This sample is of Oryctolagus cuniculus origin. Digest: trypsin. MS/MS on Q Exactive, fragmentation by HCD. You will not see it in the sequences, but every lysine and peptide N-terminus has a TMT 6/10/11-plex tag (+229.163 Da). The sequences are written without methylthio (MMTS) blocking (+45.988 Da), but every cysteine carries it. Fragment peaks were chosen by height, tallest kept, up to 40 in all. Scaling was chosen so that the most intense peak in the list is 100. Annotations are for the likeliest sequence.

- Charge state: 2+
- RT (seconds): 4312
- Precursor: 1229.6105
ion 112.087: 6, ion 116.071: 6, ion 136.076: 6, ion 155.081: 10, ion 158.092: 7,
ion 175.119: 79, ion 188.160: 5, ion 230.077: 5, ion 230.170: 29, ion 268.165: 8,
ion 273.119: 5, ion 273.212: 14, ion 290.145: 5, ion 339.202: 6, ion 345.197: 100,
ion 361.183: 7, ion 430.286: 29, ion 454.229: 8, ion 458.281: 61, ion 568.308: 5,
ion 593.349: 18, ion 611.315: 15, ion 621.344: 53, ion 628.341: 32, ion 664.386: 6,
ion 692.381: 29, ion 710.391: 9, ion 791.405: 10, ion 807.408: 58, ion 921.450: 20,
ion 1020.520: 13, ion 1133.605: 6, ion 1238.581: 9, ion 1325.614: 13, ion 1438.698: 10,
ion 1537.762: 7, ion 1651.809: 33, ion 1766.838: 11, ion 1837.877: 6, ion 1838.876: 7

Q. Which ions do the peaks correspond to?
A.
* 175.119 = y1
* 290.145 = y2
* 361.183 = y3
* 628.341 = y6
* 791.405 = y7
* 1238.581 = y12
* 1325.614 = y13
* 1438.698 = y14
* 1537.762 = y15
* 1651.809 = y16
* 1766.838 = y17
* 1837.877 = y18
* 345.197 = b1
* 458.281 = b2
* 621.344 = b3
* 692.381 = b4
* 807.408 = b5
* 921.450 = b6
* 1020.520 = b7
* 1133.605 = b8
* 158.092 = y1-NH3
* 273.119 = y2-NH3
* 611.315 = y6-NH3
* 430.286 = a2
* 593.349 = a3
* 664.386 = a4
* 155.081 = int. PG
* 230.077 = int. N(deam)N
* 268.165 = int. PGI
* 339.202 = int. PGIA
* 454.229 = int. PGIAD
* 112.087 = R-NH3 immonium
* 136.076 = Y immonium
* 230.170 = intact tag
* 1838.876 = y18 M+1

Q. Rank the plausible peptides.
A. DLYAN(deam)NVLSGGTTMYPGIADR (99%)

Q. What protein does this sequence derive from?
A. Actin, aortic smooth muscle (ACTA2, P62740), residues 294 to 314 (shared; other genes: 2).

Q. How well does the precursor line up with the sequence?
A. Using the theoretical m/z of 1229.6097, one obtains an error of +0.6 ppm.